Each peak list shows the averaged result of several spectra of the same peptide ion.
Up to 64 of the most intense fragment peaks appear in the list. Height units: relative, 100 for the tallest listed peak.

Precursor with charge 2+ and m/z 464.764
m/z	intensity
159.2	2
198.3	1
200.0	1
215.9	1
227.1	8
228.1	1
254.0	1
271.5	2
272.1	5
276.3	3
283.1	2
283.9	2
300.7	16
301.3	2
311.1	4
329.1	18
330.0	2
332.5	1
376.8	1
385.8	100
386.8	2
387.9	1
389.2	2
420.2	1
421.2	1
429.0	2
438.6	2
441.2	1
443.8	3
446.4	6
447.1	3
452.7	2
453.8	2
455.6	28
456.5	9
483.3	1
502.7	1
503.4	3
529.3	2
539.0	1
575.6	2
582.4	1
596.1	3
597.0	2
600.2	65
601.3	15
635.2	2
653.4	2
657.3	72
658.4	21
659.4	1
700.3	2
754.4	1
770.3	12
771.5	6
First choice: SALGPGGLTR
Chance of being right: 0.99
Modifications: none
Elemental formula: C39H69N13O13
Monoisotopic mass: 927.5138 Da
Explained intensity: 81%
Bonds covered: 7 of 9
Protein: DNA-directed RNA polymerase subunit beta (rpoB, P0A8V2)
Location: 531-540
Labelled peaks: 272.1: b3, 276.3: y2, 300.7: y6^2, 311.1: b4-18, 329.1: b4, 385.8: y8^2, 389.2: y3, 446.4: y4, 455.6: p-18^2, 503.4: y5, 600.2: y6, 601.3: y6 iso1, 657.3: y7, 658.4: y7 iso1, 770.3: y8

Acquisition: Sample: Escherichia coli. Fragment ions were generated by CID. MS2 resolution: low (0.5 m/z tolerance).